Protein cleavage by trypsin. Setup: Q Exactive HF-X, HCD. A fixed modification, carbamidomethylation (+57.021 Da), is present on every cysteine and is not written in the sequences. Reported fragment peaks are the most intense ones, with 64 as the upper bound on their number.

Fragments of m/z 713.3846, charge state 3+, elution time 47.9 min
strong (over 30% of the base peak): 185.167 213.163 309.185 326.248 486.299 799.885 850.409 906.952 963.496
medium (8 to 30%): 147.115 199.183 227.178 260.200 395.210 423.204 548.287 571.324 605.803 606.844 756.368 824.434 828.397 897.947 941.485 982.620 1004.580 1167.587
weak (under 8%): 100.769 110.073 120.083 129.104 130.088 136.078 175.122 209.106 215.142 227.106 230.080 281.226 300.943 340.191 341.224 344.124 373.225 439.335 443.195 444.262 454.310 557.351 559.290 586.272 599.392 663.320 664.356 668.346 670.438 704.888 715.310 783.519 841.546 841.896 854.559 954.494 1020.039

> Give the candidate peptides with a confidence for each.
VLILTSSVDDRDGVGYVSSR
Chance of being right: 99%
Not ruled out: none in contention

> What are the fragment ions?
y1 at 175.122, y6 at 668.346, y8 at 824.434, y10²⁺ at 548.287, y11²⁺ at 605.803, y12²⁺ at 663.320, y14²⁺ at 756.368, y15²⁺ at 799.885, y16²⁺ at 850.409, y17²⁺ at 906.952, y18²⁺ at 963.496, y19²⁺ at 1020.039, b2 at 213.163, b3 at 326.248, b4 at 439.335, y16-NH3²⁺ at 841.896, y17-H2O²⁺ at 897.947, y18-H2O²⁺ at 954.494, a2 at 185.167, int(LI-CO) at 199.183, int(LT) at 215.142, int(LI) at 227.178, immonium Y at 136.078
Probable co-eluting peptide: NDNVQAIIIAPTR, charge 2, m/z 712.91; its peaks: b2 at 230.080, b3 at 344.124, y3 at 373.225, b4 at 443.195, y4 at 444.262, y5 at 557.351, y6 at 670.438, y7 at 783.519, y8 at 854.559, y9 at 982.620